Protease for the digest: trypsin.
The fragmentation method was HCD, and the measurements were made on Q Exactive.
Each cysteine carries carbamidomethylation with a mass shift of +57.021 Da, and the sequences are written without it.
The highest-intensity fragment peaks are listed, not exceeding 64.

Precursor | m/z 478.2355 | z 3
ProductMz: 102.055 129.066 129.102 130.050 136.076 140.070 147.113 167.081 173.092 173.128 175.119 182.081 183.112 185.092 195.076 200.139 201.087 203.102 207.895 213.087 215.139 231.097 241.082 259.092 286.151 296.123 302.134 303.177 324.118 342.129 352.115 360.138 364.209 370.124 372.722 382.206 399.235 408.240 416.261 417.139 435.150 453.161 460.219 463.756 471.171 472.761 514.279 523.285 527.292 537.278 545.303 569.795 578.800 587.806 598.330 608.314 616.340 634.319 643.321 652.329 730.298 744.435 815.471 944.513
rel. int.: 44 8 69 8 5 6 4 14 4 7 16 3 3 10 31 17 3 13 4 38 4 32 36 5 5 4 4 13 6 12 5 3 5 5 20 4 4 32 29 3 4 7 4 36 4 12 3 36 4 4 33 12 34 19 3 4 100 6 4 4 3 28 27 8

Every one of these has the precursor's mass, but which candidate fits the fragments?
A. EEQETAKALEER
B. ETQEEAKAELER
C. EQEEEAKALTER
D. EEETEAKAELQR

D: EEETEAKAELQR. Matched ions (b and y): 4 for A, 3 for B, 2 for C and 15 for D.

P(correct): 0.99
Peaks accounted for: 616.340: y5, 102.055: a1, 523.285: y9(2+), 241.082: b2-H2O, 463.756: y8-H2O(2+), 578.800: y10-H2O(2+), 545.303: y4, 231.097: a2, 408.240: y7(2+), 416.261: y3, 744.435: y6, 815.471: y7, 372.722: y6(2+), 587.806: y10(2+), 200.139: internal-AK, 175.119: y1, 303.177: y2, 472.761: y8(2+), 944.513: y8, 259.092: b2, 364.209: y6-NH3(2+), 370.124: b3-H2O, 286.151: y2-NH3, 652.329: y11(2+), 173.092: internal-EA-CO, 471.171: b4-H2O, 527.292: y4-H2O, 399.235: y3-NH3, 302.134: internal-TEA, 643.321: y11-H2O(2+), 201.087: internal-EA, 514.279: y9-H2O(2+), 598.330: y5-H2O, 360.138: a3